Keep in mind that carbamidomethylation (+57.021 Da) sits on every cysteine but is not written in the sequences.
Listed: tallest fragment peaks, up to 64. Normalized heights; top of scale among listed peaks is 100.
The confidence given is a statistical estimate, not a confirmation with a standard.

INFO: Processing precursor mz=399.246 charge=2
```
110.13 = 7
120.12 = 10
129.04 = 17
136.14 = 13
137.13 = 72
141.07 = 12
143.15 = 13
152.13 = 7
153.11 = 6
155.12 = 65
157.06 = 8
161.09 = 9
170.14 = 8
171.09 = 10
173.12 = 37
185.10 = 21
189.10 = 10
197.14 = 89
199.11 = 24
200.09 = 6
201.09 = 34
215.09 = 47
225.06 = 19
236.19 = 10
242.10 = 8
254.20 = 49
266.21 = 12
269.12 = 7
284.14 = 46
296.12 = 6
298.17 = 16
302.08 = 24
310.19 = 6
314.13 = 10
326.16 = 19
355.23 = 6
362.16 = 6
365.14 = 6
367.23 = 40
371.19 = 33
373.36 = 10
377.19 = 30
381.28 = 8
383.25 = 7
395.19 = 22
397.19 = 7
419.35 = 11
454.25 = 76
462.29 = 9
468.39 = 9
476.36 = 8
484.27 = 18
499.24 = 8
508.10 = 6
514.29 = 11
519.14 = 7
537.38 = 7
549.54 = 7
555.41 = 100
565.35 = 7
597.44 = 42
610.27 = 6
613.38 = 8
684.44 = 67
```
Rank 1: ISLISEK(+8)
Estimated confidence: 95%
Modified residues: a heavy SILAC label on K7
Elemental formula: C29[13C]6H64N6[15N]2O12
Theoretical neutral mass: 796.4786 Da
Bond coverage: 6 of 6
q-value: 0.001
Neutral mass: 796.477 Da
Residues whose order the peaks leave open: none
Fragment assignments:
mz,ion
137.13,y1-18
684.44,y6
155.12,y1
284.14,y2
597.44,y5
173.12,a2
201.09,b2
371.19,y3
484.27,y4
514.29,b5
314.13,b3
296.12,b3-18

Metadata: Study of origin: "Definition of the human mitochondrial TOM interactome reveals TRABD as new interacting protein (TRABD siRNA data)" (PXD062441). Sample source (organism): Homo sapiens. The study maps the human mitochondrial TOM complex interactome and identifies TRABD as a new interactor. In this dataset, HEK293 cells were treated with TRABD siRNA or non-targeting siRNA, SILAC labelled, and lysates were mixed to measure the effect of TRABD knockdown on the cellular proteome, in four biological replicates with a label switch. Sample conditions: strain: HEK293 Flp-In T-REx; material: whole cell lysate; medium: SILAC DMEM high glucose with 10% dialyzed FBS; time: 72 h after siRNA transfection; silac mix: TRABD siRNA versus non-targeting siRNA. The proteins had been digested by trypsin. Fragment spectra were generated by HCD and measured on Orbitrap Ascend. Fragment tolerance: 0.5 m/z.